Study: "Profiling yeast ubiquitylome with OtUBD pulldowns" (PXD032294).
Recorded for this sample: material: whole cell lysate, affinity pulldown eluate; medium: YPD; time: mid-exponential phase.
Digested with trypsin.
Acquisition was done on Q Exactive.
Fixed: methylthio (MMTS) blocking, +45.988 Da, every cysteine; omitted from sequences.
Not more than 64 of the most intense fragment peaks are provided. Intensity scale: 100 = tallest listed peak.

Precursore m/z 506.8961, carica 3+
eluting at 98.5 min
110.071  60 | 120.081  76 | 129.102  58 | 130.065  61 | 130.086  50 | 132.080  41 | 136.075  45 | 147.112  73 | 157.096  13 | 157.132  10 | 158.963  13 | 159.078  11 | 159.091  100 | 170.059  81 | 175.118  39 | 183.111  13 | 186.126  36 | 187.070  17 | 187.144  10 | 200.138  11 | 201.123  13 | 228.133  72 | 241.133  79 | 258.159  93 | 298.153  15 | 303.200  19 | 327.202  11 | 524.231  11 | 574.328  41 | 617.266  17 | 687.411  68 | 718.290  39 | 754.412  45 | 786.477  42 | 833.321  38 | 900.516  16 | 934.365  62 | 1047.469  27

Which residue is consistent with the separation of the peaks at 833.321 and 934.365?
The distance between the peaks is 101.044, which fits the residue mass of threonine (T), 101.048.

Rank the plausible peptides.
{"WVGEITDHCEGVK": 0.99}

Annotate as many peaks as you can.
Imm-H = 110.071 | y1-H2O = 129.102 | y1-NH3 = 130.086 | y1 = 147.112 | Imm-W = 159.091 | a2 = 258.159 | y3 = 303.200 | y9²⁺ = 524.231 | y11²⁺ = 617.266 | y6 = 718.290 | y7 = 833.321 | y8 = 934.365 | y9 = 1047.469

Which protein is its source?
GTP-binding protein RHO3 (RHO3, Q00245), residues 110 to 122.